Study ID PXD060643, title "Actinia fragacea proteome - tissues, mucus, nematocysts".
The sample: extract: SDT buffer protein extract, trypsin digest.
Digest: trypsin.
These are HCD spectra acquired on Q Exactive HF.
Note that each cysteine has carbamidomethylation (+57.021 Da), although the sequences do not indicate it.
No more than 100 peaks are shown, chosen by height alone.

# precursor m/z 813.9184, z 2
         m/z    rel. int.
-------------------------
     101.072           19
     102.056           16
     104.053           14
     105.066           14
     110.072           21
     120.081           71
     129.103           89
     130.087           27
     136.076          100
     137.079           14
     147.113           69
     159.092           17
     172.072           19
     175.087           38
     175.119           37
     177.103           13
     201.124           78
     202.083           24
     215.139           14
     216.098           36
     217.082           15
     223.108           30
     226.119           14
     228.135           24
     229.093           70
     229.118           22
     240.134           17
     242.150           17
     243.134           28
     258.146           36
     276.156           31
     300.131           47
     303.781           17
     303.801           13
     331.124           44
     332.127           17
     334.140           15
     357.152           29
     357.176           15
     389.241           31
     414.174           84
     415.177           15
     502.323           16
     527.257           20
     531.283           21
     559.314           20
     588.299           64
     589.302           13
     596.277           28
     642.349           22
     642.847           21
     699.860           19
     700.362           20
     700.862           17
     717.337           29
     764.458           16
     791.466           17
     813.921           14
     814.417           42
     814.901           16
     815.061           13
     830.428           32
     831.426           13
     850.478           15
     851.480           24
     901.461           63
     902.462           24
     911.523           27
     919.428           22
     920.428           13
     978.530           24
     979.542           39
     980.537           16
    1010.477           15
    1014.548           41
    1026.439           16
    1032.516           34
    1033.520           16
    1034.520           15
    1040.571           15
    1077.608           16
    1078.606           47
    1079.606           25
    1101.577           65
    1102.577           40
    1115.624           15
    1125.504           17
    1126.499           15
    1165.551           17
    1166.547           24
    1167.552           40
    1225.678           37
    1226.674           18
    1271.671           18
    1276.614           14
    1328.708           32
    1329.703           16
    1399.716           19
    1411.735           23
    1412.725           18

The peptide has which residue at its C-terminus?
K, lysine.

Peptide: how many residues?
Its length is 13 residues.

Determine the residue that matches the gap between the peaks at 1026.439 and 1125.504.
A gap of 99.065 fits valine (V), residue mass 99.068.

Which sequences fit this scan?
DIN[Deamidated]DKEFYVIIEK (0.99)

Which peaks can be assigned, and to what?
102.056 Imm-E
120.081 Imm-F
129.103 y1-H2O
130.087 y1-NH3
136.076 Imm-Y
137.079 Imm-Y 13C
147.113 y1
201.124 a2
229.118 b2
258.146 y2-H2O
276.156 y2
389.241 y3
502.323 y4
642.349 y10++
642.847 y10++ 13C
699.860 y11++
700.362 y11++ 13C
700.862 y11++ 13C2
764.458 y6
813.921 parent++
911.523 y7
1026.439 b8
1040.571 y8
1125.504 b9
1126.499 b9 13C